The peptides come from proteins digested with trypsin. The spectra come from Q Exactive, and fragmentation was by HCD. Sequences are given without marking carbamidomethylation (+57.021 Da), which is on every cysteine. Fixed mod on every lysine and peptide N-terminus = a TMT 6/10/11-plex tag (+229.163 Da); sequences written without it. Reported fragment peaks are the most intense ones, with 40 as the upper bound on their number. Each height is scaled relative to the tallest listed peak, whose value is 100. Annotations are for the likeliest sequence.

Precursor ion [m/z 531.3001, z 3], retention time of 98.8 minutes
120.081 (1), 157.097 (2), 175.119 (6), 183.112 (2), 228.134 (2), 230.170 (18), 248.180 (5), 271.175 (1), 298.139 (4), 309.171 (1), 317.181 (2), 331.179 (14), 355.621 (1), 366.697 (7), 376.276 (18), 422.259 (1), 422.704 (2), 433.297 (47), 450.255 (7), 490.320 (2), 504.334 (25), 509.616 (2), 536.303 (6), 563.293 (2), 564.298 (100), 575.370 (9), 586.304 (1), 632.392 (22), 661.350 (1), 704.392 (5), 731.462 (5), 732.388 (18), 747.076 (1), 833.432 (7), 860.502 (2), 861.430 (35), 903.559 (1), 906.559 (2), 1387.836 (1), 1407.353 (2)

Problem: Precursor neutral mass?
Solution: A neutral mass of 1590.878 Da follows from (m/z − 1.00728) × 3.

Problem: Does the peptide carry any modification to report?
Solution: No, none.

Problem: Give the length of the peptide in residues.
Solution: It has 12 residues.

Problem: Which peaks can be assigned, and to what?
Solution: 376.276 is y1 +K, 433.297 is y2 +G, 504.334 is y3 +A, 575.370 is y4 +A, 632.392 is y5 +G, 731.462 is y6 +V, 860.502 is y7 +E, 450.255 is b2 +GY, 564.298 is b3 +N, 661.350 is b4 +P, 732.388 is b5 +A, 861.430 is b6 +E, 422.259 is a2, 536.303 is a3, 704.392 is a5, 833.432 is a6, 157.097 is int. VG, 228.134 is int. VGA, 298.139 is int. PAE, 230.170 is intact tag

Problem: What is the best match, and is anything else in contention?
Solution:
- GYNPAEVGAAGK: firm

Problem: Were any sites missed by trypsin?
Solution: The peptide contains none.

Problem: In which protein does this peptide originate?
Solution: Translation initiation factor eIF2B subunit epsilon (EIF2B5, Q13144), residues 482 to 493.

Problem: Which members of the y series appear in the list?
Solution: y1, y2, y3, y4, y5, y6 and y7.